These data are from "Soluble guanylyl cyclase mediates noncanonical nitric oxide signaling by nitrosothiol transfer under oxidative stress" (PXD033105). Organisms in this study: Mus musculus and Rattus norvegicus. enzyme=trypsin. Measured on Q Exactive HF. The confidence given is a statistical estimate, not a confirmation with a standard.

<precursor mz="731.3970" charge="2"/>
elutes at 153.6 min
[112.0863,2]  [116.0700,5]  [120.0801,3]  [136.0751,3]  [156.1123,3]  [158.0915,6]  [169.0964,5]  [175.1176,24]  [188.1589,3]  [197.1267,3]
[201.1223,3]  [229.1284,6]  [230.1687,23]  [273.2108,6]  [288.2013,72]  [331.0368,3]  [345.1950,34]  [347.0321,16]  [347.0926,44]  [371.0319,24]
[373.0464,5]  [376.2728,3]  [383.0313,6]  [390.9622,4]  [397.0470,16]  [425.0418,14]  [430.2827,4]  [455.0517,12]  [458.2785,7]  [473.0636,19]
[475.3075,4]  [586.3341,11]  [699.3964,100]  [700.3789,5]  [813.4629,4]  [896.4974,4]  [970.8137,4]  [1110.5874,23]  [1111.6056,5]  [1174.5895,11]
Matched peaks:
mz,ion
175.1176,y1
288.2013,y2
345.1950,b1
458.2785,b2
586.3341,b3
700.3789,b4
813.4629,b5
1174.5895,b8
158.0915,y1-17
896.4974,b6-64
1110.5874,b8-64
430.2827,a2
699.3964,precursor-64^2
112.0863,imm. R-17
230.1687,tag ion
Suggested sequence: [TMT6plex]-DLQNLM[Oxidation]VDLR, near certain, 99%
Modifications: a TMT 6/10/11-plex tag on the N-terminus and oxidation on M6; Calculated monoisotopic mass: 1460.7860 Da; Mass error: -4.5 ppm; Intensity explained: 60%; Backbone bonds with an ion: 7 of 9; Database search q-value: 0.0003; Species: Rattus norvegicus; Observed mass: 1460.779 Da; Stretches of unproven order: M6-D8